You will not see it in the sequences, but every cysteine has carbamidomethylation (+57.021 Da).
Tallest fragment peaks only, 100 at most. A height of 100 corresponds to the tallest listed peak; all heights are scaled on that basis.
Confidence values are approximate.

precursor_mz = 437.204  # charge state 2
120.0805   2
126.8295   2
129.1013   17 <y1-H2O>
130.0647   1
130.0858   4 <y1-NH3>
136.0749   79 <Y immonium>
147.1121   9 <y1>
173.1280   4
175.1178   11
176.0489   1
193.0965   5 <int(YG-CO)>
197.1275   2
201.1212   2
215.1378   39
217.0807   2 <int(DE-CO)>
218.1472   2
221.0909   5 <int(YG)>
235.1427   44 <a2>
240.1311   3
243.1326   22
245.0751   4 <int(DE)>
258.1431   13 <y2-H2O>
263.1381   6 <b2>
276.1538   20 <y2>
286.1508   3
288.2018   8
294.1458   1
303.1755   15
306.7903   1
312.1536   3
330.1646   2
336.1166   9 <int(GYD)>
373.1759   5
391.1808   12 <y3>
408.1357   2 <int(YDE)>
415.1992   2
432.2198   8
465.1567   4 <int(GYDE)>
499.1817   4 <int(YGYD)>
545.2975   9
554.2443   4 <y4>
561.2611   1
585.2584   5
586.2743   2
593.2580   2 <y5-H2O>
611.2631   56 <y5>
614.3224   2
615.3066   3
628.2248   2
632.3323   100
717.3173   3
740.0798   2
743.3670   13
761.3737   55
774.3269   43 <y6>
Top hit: VYGYDEK
Conf.: 0.99
Backbone bonds with an ion: 6 of 6
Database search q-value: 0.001
Measured neutral mass: 872.393 Da

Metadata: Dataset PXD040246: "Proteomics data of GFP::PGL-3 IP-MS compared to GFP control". Derived from Caenorhabditis elegans. Embryo extracts incubated with GFP-Trap beads, washed, boiled in SDS buffer, SDS-PAGE and in-gel digestion; nanoLC (C18, 73-min gradient) on Orbitrap Exploris 480 with FAIMS Pro (CV -45/-65), DDA, label-free quantification. The digest was prepared with trypsin. MS instrument: Orbitrap Exploris 480 | fragmentation: HCD.